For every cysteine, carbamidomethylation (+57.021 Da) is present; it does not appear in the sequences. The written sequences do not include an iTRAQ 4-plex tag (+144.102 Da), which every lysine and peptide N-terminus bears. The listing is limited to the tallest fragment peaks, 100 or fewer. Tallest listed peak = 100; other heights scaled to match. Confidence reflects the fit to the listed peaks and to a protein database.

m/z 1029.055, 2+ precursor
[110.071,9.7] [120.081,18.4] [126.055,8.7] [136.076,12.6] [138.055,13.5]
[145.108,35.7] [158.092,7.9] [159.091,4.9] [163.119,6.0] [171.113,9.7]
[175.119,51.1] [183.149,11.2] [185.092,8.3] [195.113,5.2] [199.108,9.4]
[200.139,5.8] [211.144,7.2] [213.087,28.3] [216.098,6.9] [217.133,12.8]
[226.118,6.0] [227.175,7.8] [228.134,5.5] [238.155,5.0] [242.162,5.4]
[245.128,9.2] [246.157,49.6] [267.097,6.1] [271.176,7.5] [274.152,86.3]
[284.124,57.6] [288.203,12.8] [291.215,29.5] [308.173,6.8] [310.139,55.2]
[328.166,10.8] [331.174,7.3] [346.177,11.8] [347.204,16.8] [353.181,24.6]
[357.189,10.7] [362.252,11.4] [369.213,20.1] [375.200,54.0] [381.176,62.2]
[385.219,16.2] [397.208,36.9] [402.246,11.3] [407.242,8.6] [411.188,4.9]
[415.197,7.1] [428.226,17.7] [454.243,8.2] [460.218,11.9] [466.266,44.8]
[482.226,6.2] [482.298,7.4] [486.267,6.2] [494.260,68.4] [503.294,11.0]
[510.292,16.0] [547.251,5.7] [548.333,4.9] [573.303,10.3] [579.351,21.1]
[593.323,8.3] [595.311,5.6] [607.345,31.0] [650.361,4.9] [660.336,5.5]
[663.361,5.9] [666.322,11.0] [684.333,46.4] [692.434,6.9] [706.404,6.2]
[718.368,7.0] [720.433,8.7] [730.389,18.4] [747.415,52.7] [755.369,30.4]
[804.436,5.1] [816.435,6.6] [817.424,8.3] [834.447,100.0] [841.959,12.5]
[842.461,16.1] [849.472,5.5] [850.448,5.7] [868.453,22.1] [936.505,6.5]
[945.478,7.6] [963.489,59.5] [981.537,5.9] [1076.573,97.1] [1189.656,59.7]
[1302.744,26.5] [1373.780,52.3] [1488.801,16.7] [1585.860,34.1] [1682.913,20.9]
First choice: ETPPDALILESPFTNIR - 0.99
Mods: only the fixed ones
Monoisotopic mass: 2056.0963 Da
Cleavages seen: 16 of 16
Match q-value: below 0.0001
Stretches of unproven order: none
Labelled peaks: 175.119 (y1); 288.203 (y2); 402.246 (y3); 503.294 (y4); 650.361 (y5); 747.415 (y6); 834.447 (y7); 963.489 (y8); 1076.573 (y9); 1189.656 (y10); 1302.744 (y11); 1373.780 (y12); 1488.801 (y13); 1585.860 (y14); 1682.913 (y15); 841.959 (y15^2); 274.152 (b1); 375.200 (b2); 684.333 (b5); 755.369 (b6); 868.453 (b7); 981.537 (b8); 158.092 (y1-NH3); 271.176 (y2-NH3); 385.219 (y3-NH3); 486.267 (y4-NH3); 730.389 (y6-NH3); 816.435 (y7-H2O); 817.424 (y7-NH3); 945.478 (y8-H2O); 357.189 (b2-H2O); 454.243 (b3-H2O); 666.322 (b5-H2O); 850.448 (b7-H2O); 246.157 (a1); 347.204 (a2); 171.113 (internal TP-CO); 185.092 (internal SP); 195.113 (internal PP); 199.108 (internal TP); 200.139 (internal NI-CO); 213.087 (internal PD); 216.098 (internal TN); 217.133 (internal PF-CO); 227.175 (internal LI); 228.134 (internal NI); 245.128 (internal PF); 284.124 (internal PDA); 310.139 (internal PPD); 328.166 (internal PFT-H2O); 346.177 (internal PFT); 381.176 (internal PPDA); 397.208 (internal PDAL); 411.188 (internal TPPD); 460.218 (internal PFTN); 494.260 (internal PPDAL); 510.292 (internal PDALI); 573.303 (internal PFTNI); 607.345 (internal PPDALI); 120.081 (imm. F); 145.108 (intact tag); 842.461 (y15^2 13C)

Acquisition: organism=Mus musculus. Sample conditions: material: sperm; itraq mix: Cmtm4 knockout and wild type. Peptides were generated by digestion with trypsin. Instrument of acquisition: Q Exactive.